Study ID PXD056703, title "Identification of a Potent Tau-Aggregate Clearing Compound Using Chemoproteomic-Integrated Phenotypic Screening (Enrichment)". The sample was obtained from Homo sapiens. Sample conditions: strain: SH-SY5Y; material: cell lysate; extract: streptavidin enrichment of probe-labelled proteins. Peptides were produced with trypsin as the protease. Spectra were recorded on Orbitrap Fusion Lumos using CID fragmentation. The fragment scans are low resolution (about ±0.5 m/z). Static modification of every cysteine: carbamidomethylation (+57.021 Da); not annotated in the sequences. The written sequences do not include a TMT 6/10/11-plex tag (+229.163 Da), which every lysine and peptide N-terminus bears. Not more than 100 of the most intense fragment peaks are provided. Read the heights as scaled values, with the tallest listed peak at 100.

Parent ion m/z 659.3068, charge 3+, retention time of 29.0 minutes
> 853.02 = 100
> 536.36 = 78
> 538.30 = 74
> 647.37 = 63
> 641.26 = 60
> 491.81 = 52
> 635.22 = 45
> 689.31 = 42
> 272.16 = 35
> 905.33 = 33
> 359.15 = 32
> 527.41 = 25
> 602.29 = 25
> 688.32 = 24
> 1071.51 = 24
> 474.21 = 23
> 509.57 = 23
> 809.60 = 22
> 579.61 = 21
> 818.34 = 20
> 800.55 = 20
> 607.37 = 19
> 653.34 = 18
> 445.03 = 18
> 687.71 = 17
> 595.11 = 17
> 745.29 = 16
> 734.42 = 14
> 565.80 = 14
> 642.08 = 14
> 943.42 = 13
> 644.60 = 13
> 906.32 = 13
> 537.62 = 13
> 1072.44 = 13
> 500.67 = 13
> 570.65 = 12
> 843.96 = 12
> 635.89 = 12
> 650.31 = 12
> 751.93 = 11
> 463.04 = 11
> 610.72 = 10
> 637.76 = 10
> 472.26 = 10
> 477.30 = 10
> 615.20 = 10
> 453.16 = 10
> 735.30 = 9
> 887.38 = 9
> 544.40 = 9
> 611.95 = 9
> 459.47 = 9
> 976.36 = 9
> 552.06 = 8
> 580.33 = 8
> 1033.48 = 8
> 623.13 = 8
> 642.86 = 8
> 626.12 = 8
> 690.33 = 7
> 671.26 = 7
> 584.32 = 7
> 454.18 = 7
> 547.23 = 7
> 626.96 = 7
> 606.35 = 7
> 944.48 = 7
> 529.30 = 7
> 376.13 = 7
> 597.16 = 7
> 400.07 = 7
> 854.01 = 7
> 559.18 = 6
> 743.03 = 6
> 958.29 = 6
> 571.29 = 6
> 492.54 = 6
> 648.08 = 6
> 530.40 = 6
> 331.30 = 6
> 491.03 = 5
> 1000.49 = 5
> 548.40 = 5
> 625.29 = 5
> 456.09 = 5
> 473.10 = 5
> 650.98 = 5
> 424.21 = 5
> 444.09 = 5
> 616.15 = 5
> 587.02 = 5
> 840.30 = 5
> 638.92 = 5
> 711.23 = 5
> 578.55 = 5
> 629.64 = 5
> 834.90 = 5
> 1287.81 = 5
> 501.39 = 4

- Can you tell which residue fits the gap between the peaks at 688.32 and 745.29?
  For a gap of 56.97, the match is glycine (G), with residue mass 57.02.

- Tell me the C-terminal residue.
  Arginine, symbol R.

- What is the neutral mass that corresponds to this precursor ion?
  Taking the proton mass 1.00728 off the m/z and then multiplying by 3 gives 1974.899 Da.

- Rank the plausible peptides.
  EAEEGPTGASESQDSPR
Match confidence: high
Could also be: none in contention

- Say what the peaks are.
  y_2 at 272.16; y_4 at 474.21; y_5 at 602.29; y_6 at 689.31; y_7 at 818.34; y_8 at 905.33; y_8++ at 453.16; y_9 at 976.36; y_10 at 1033.48; b_4 at 688.32; b_5 at 745.29; b_7 at 943.42; b_8 at 1000.49; b_8++ at 500.67; b_9 at 1071.51; b_9++ at 536.36; b_12++ at 687.71; b_13++ at 751.93; b_15++ at 853.02; y_5-H2O at 584.32; y_8-H2O at 887.38; y_12-H2O++ at 607.37; b_8-H2O++ at 491.81; b_9-H2O++ at 527.41; b_11-H2O++ at 635.22; b_15-H2O++ at 843.96; a_1 at 331.30; y_3 or b_1 at 359.15; b_11++ or y_13++ at 644.60; b_14-H2O++ or y_16-H2O++ at 800.55; y_16++ or b_14++ at 809.60; p-H2O+++ at 653.34; y_6 isotope at 690.33; y_8 isotope at 906.32; b_7 isotope at 944.48; b_9 isotope at 1072.44

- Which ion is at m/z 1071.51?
  That peak, m/z 1071.51, is b_9: the first 9 residues (EAEEGPTGA), charge 1+.

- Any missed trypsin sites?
  There are none.

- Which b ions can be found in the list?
  b4, b5, b7, b8, b9, b12, b13 and b15.